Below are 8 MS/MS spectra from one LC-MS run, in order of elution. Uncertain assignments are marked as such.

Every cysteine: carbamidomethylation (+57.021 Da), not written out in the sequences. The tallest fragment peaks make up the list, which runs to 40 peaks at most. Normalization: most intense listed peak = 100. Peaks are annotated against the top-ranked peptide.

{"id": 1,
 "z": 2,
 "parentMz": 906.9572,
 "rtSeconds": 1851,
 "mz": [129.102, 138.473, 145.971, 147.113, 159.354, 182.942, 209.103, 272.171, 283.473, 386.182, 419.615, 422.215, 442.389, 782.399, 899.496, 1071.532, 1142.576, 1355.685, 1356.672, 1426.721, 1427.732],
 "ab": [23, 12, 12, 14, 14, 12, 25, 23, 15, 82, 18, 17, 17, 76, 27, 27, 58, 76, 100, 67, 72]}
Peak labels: 272.171 [y2 +PR]; 899.496 [y8]; 1071.532 [y10 +GD]; 1142.576 [y11 +A]; 1355.685 [y14 +GGV]; 1426.721 [y15 +A]; 782.399 [y16++ +H]; 386.182 [b3 +TFH]; 209.103 [internal-HA]; 1427.732 [y15 isotope]
Possible peptides:
1. TFHAGGVAGDDITQGLPR picked at isotope +1, good

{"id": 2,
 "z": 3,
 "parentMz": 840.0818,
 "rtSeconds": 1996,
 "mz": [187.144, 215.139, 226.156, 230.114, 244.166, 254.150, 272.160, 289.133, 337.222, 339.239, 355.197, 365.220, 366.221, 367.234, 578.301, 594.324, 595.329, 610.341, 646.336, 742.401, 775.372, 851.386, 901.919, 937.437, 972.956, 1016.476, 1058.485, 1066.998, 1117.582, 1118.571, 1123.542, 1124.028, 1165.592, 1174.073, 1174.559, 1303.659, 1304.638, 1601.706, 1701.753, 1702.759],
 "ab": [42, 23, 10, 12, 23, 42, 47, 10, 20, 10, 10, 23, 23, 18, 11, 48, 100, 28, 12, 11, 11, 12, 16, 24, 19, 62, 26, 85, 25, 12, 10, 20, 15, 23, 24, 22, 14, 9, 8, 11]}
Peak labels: 244.166 [y2 +PK]; 646.336 [y5 +NCK]; 775.372 [y6 +E]; 1117.582 [y9 +TLQ]; 1303.659 [y10 +W]; 851.386 [y13++ +TCH]; 901.919 [y14++ +T]; 937.437 [y15++ +A]; 972.956 [y16++ +A]; 1016.476 [y17++ +S]; 1066.998 [y18++ +T]; 1123.542 [y19++ +I]; 1174.073 [y20++ +T]; 272.160 [b3 +GIT]; 226.156 [y2-H2O]; 1058.485 [y18-NH3++]; 254.150 [b3-H2O]; 367.234 [b4-H2O]; 187.144 [internal-IT-CO]; 215.139 [internal-IT]; 230.114 [internal-SAA]; 289.133 [internal-CK]
Possible peptides:
1. GITITSAATTCHWTLQENCKPK picked at isotope +1, firm

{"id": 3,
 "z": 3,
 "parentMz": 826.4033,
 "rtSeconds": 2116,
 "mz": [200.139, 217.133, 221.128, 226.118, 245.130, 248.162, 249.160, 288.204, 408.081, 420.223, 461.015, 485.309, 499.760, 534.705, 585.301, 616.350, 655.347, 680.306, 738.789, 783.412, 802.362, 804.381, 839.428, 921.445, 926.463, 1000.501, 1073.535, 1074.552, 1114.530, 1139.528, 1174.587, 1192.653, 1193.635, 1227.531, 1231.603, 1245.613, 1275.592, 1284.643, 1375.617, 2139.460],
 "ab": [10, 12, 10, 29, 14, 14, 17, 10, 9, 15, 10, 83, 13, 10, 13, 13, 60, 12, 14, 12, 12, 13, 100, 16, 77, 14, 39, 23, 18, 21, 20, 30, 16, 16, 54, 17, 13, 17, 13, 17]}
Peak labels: 248.162 [y2 +TK]; 655.347 [y5 +PFY]; 839.428 [y7 +PS]; 420.223 [y7++]; 926.463 [y8 +S]; 1073.535 [y9 +F]; 1174.587 [y10 +T]; 1231.603 [y11 +G]; 200.139 [b2 +AK]; 1000.501 [b10]; 1114.530 [b12 +GG]; 1245.613 [b13 +M]; 217.133 [internal-PF-CO]; 245.130 [internal-PF]
Possible peptides:
1. AKDGDKGLNTGGMGTFSPSPFYTK picked at isotope +1, good

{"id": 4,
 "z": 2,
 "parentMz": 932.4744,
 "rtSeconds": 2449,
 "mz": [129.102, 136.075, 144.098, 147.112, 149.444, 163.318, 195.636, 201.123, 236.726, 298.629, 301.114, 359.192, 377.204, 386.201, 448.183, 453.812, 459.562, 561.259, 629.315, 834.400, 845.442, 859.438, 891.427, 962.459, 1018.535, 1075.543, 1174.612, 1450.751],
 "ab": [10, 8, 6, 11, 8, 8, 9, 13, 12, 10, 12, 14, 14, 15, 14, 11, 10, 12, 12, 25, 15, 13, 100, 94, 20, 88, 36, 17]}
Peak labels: 147.112 [y1 +K]; 377.204 [y3 +ET]; 834.400 [y7]; 891.427 [y8 +G]; 962.459 [y9 +A]; 1075.543 [y10 +I]; 1174.612 [y11 +V]; 129.102 [y1-H2O]; 359.192 [y3-H2O]; 201.123 [internal-SI]; 301.114 [internal-GGGE]
Possible peptides:
1. IGGGEFQVIAGPCSIETK picked at isotope +1, good

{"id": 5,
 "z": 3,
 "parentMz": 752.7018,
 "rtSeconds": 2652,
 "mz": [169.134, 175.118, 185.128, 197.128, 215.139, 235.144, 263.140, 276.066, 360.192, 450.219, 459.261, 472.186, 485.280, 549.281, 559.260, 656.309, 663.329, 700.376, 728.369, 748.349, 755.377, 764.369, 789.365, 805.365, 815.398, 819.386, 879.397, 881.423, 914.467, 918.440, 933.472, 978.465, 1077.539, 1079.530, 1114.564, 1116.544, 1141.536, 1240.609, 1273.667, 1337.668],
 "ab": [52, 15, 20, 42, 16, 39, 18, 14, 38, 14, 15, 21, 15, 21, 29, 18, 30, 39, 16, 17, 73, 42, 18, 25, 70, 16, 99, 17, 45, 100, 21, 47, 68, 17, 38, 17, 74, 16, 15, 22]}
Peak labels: 175.118 [y1 +R]; 450.219 [y4 +M[+15.9949]AG]; 549.281 [y5 +V]; 663.329 [y6 +N]; 764.369 [y7 +T]; 879.397 [y8 +D]; 978.465 [y9 +V]; 1141.536 [y10 +Y]; 1240.609 [y11 +V]; 1337.668 [y12 +P]; 185.128 [b2 +IA]; 559.260 [b5 +VCD]; 656.309 [b6 +P]; 755.377 [b7 +V]; 918.440 [b8 +Y]; 1114.564 [b10 +PV]; 700.376 [y7-CH4SO]; 815.398 [y8-CH4SO]; 914.467 [y9-CH4SO]; 1077.539 [y10-CH4SO]; 169.134 [internal-PV-CO]; 197.128 [internal-PV]; 235.144 [internal-VY-CO]; 263.140 [internal-VY]; 276.066 [internal-CD]; 360.192 [internal-PVY]; 459.261 [internal-VYPV]; 472.186 [internal-VCDP]
Possible peptides:
1. IAVCDPVYPVYVDTNVM[+15.9949]AGR picked at isotope +1, firm

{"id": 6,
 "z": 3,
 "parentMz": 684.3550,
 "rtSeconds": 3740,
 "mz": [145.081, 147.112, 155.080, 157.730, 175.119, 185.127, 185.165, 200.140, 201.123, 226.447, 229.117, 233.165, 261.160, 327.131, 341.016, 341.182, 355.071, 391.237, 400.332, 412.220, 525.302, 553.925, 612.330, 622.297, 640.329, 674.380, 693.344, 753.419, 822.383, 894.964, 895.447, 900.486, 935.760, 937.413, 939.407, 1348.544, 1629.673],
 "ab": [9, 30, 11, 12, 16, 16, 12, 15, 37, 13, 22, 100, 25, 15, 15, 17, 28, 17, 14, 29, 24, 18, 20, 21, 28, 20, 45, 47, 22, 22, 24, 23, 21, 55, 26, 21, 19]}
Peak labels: 147.112 [y1 +K]; 391.237 [y3 +MI]; 622.297 [y5 +CA]; 693.344 [y6 +A]; 822.383 [y7 +E]; 937.413 [y8 +D]; 894.964 [y16++]; 261.160 [b2 +FL]; 900.486 [b8]; 233.165 [a2]; 341.182 [internal-PDK]; 412.220 [internal-PDKA]; 525.302 [internal-PDKAI]; 640.329 [internal-PDKAID]
Possible peptides:
1. FLPDKAIDLVDEACAMIK picked at isotope +2, good

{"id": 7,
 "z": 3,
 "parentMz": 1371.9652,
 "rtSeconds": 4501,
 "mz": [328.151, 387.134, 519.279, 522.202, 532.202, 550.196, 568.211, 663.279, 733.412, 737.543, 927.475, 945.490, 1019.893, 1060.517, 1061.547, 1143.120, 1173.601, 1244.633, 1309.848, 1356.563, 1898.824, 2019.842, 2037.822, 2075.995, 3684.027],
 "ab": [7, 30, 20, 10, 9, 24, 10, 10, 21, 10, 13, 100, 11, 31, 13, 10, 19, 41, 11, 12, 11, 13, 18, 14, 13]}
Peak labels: 519.279 [y5]; 733.412 [y7 +TI]; 945.490 [y9 +PD]; 1060.517 [y10 +D]; 1173.601 [y11 +L]; 1244.633 [y12 +A]; 568.211 [b4]; 927.475 [y9-H2O]; 387.134 [b3-H2O]; 550.196 [b4-H2O]; 663.279 [b5-H2O]; 328.151 [internal-PET]
Possible peptides:
1. EM[+15.9949]QYLYTDGELFHFMDPETFDQIALDPDTIGDSLK picked at isotope +3, tentative

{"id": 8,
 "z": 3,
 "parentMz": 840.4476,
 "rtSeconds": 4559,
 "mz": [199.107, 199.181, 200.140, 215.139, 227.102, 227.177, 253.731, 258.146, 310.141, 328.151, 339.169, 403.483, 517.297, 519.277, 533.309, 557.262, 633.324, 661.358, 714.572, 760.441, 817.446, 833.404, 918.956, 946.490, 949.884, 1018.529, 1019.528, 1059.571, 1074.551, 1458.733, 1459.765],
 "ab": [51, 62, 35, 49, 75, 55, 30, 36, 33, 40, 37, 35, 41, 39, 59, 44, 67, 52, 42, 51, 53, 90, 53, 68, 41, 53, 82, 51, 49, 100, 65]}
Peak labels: 533.309 [y4]; 661.358 [y5 +Q]; 760.441 [y6 +V]; 1018.529 [y8 +EE]; 1458.733 [y12]; 557.262 [b6]; 833.404 [b8 +LY]; 946.490 [b9 +I]; 1059.571 [b10 +I]; 339.169 [b4-H2O]; 200.140 [a3]; 310.141 [internal-PET-H2O]; 328.151 [internal-PET]; 1019.528 [y8 isotope]
Possible peptides:
1. IGGEAELYIIPETIEEVQWTVK picked at isotope +2, good

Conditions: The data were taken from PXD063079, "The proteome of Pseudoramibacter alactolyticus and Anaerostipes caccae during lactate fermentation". Organisms in this study: Anaerostipes caccae and Pseudoramibacter alactolyticus. Experimental condition: material: cells; time: mid-exponential phase. Protein cleavage by trypsin. These are HCD spectra acquired on Q Exactive.